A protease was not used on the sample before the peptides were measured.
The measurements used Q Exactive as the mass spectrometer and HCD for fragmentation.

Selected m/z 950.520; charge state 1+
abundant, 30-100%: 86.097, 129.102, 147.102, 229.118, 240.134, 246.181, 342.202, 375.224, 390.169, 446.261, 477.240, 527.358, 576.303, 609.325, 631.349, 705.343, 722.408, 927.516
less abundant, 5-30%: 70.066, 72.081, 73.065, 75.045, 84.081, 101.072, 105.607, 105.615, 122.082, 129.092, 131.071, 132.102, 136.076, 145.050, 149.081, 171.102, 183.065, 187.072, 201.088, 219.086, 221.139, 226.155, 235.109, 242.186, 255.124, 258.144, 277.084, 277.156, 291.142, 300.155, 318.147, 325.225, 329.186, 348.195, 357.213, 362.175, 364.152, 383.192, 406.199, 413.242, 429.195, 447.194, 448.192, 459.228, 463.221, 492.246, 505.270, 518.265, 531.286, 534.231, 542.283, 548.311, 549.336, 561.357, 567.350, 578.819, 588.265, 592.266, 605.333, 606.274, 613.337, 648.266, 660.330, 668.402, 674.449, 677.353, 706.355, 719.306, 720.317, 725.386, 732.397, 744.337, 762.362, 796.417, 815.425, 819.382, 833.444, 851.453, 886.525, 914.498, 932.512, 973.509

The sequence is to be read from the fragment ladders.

Taking the precursor at m/z 950.520 with its charge of 1+, we get a neutral mass of 949.513 Da.

y-ion ladder, read starting at the C-terminus, from H2O plus a proton (19.018):
y2 246.181: +227.163 = a gap that could be K + V
y3 375.224: +129.043 = E
y4 446.261: +71.037 = A
y5 609.325: +163.064 = Y
y6 722.408: +113.083 = L/I
y7 851.453: +129.045 = E
MH+ - last y ion: 99.07 = V

The b ions, taken from the N-terminus, build up from a proton (1.007):
b2 229.118: +228.111 = a gap that could be D + L/I, or E + V, or M + P
b3 342.202: +113.084 = L/I
b4 505.270: +163.068 = Y
b5 576.303: +71.033 = A
b6 705.343: +129.040 = E
b7 833.444: +128.101 = K
Last b ion to whole peptide (MH+, less water): 99.07 = V

The match is VELYAEKV (calculated mass 949.512 Da). Note that the steps do not separate L from I.

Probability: 99%
Identified fragments: {"72.08": "immonium V", "84.08": "immonium K-NH3", "86.10": "immonium L/I", "136.08": "immonium Y", "229.12": "b2", "246.18": "y2", "342.20": "b3", "348.20": "int(LYA)", "357.21": "y3-H2O", "364.15": "int(YAE)", "375.22": "y3", "406.20": "int(ELY)", "446.26": "y4", "492.25": "int(YAEK)", "505.27": "b4", "548.31": "a5", "576.30": "b5", "609.33": "y5", "677.35": "a6", "705.34": "b6", "722.41": "y6", "815.43": "b7-H2O", "833.44": "b7", "851.45": "y7", "932.51": "precursor-H2O"}